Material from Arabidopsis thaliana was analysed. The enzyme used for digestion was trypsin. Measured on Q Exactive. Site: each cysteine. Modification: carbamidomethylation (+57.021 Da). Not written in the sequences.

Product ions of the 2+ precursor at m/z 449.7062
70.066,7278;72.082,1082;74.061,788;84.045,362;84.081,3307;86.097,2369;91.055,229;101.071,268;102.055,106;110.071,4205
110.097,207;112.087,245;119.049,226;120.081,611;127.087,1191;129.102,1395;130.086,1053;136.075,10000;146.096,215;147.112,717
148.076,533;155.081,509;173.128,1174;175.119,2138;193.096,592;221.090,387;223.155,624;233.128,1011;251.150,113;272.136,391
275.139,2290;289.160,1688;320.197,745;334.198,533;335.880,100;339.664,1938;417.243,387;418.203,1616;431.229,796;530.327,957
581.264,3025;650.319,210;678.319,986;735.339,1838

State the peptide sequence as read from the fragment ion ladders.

Precursor record: m/z 449.7062 | charge 2+ | neutral mass 897.398 Da.

y ions: C-terminus first, starting mass water plus a proton (19.018):
y1 175.119: +156.101 = R
y2 289.160: +114.041 = N
y3 418.203: +129.043 = E
y4 581.264: +163.061 = Y
y5 678.319: +97.055 = P
y6 735.339: +57.020 = G
Spacing between the final y ion and MH+: 163.07 = Y

YGPYENR is the matched peptide, and its calculated mass is 897.398 Da.

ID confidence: 0.99
Peak assignments:
175.119,y1
289.160,y2
418.203,y3
581.264,y4
678.319,y5
339.664,y5^2
735.339,y6
221.090,b2
272.136,y2-NH3
193.096,a2
127.087,int GP-CO
155.081,int GP
70.066,imm P
84.045,imm E-H2O
102.055,imm E
112.087,imm R-NH3
136.075,imm Y